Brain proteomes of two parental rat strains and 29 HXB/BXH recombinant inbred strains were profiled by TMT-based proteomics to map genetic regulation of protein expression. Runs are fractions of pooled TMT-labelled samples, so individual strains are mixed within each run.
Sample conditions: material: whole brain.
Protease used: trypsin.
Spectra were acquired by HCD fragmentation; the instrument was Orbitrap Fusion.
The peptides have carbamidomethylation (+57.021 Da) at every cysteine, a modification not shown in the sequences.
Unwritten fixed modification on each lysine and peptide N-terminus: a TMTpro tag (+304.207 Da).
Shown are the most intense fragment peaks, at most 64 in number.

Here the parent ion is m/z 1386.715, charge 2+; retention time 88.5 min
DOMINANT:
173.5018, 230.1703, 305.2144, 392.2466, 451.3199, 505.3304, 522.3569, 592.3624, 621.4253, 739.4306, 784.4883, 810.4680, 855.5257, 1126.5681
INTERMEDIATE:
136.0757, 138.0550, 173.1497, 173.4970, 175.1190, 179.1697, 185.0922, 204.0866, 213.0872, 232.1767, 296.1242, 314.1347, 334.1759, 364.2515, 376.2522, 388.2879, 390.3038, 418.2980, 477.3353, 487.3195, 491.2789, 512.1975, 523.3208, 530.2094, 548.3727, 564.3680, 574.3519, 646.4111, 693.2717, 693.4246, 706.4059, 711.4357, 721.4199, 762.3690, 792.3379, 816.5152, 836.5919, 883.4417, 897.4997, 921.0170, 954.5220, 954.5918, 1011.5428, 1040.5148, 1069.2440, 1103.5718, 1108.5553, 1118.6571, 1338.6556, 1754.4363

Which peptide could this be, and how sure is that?
  SISFASGGDPDTTDYVAYVAK, high

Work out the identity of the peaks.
[(522.3569, "y2"), (451.3199, "y1"), (1126.5681, "b9"), (392.2466, "b1"), (621.4253, "y3"), (592.3624, "b3"), (739.4306, "b4"), (810.4680, "b5"), (505.3304, "b2"), (855.5257, "y5"), (305.2144, "intact tag"), (784.4883, "y4"), (897.4997, "b6"), (711.4357, "a4"), (477.3353, "a2"), (530.2094, "int. PDTTD"), (721.4199, "b4-H2O"), (487.3195, "b2-H2O"), (574.3519, "b3-H2O"), (1011.5428, "b8"), (954.5918, "y6"), (954.5220, "b7"), (364.2515, "a1"), (693.2717, "int. PDTTDY"), (136.0757, "immonium Y"), (314.1347, "int. PDT"), (213.0872, "int. DP"), (334.1759, "int. YVA"), (564.3680, "a3"), (1338.6556, "b11"), (185.0922, "int. DP-CO"), (1108.5553, "b9-H2O"), (296.1242, "int. PDT-H2O")]

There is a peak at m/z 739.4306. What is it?
The ion observed at m/z 739.4306 is b4. It represents the first 4 residues (SISF), charge 1+.

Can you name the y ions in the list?
y1, y2, y3, y4, y5 and y6.